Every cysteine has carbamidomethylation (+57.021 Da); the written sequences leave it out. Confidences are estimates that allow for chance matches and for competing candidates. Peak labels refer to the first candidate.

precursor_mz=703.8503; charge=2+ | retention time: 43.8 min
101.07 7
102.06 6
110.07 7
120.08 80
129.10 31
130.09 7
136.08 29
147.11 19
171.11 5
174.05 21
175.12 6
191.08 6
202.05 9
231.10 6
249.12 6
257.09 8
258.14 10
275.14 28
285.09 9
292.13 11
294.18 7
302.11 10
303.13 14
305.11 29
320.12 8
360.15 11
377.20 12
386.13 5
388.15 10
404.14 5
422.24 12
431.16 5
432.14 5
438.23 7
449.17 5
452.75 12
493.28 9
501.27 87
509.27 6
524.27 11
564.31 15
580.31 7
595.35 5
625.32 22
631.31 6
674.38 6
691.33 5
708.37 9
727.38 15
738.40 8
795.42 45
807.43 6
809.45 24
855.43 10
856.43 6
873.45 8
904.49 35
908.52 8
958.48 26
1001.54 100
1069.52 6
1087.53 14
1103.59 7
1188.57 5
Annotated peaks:
y1+ 147.11
y3+ 438.23
y4+ 509.27
y5+ 580.31
y6+ 708.37
y7+ 807.43
y8+ 904.49
y8++ 452.75
y9+ 1001.54
y9++ 501.27
b2+ 305.11
y1-H2O+ 129.10
y1-NH3+ 130.09
y2-NH3+ 258.14
y6-NH3+ 691.33
b3-H2O+ 388.15
internal-FT 249.12
internal-YQ 292.13
internal-PPV 294.18
internal-PPVQ 422.24
internal-PPVQA 493.28
internal-PPVQAA 564.31
Imm-Q 101.07
Imm-E 102.06
Imm-F 120.08
Imm-Y 136.08
First choice: [Formyl]-EFTPPVQAAYQK
ID confidence: medium, 80%
Measured neutral mass: 1405.686 Da

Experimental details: The sample material stems from Homo sapiens. Experimental condition: material: right atrium biopsy; clinical group: mitral valve regurgitation; fraction: 9. enzyme=trypsin. Instrument: Q Exactive, HCD.